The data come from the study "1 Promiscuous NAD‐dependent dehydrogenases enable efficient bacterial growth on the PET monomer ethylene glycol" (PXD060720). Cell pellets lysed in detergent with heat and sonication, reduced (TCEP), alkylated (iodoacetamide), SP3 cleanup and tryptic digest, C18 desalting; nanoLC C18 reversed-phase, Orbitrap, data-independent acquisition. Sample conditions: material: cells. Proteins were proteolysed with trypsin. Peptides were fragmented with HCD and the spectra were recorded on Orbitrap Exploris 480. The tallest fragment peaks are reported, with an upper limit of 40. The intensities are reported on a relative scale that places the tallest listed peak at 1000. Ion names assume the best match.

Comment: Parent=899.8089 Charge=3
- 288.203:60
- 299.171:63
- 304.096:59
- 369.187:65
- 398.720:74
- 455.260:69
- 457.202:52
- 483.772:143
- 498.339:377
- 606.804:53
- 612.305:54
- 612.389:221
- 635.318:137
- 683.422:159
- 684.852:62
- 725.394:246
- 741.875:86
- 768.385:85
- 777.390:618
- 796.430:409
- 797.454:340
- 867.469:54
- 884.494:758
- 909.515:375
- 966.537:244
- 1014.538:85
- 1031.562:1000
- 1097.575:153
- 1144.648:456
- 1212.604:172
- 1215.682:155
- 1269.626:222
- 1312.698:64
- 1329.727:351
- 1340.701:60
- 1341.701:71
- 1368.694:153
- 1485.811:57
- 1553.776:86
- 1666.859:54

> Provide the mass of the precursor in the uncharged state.
2696.405 Da, obtained as 3 × (m/z − 1.00728).

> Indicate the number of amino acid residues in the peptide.
Peptide length = 26 residues.

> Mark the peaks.
y2+ = 288.203; int. NAL = 299.171; int. GMD = 304.096; b3+ = 369.187; b8++ = 398.720; b9++ = 455.260; b10++ = 483.772; y4+ = 498.339; b12++ = 606.804; b6+ = 612.305; b13++ = 635.318; y6+ = 683.422; b14++ = 684.852; b7+ = 725.394; b15++ = 741.875; b16-H2O++ = 768.385; b16++ = 777.390; b8+ = 796.430; y8-NH3+ = 867.469; y8+ = 884.494; b9+ = 909.515; b10+ = 966.537; y9-NH3+ = 1014.538; y9+ = 1031.562; b11+ = 1097.575; y10+ = 1144.648; b12+ = 1212.604; y11+ = 1215.682; b13+ = 1269.626; y12-NH3+ = 1312.698; y12+ = 1329.727; a14+ = 1340.701; a14+ isotope = 1341.701; b14+ = 1368.694; y14+ = 1485.811; b16+ = 1553.776; b17+ = 1666.859

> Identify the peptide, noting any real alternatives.
RPDATALALGMDGVNALFSNANPLLR
Confidence: 99%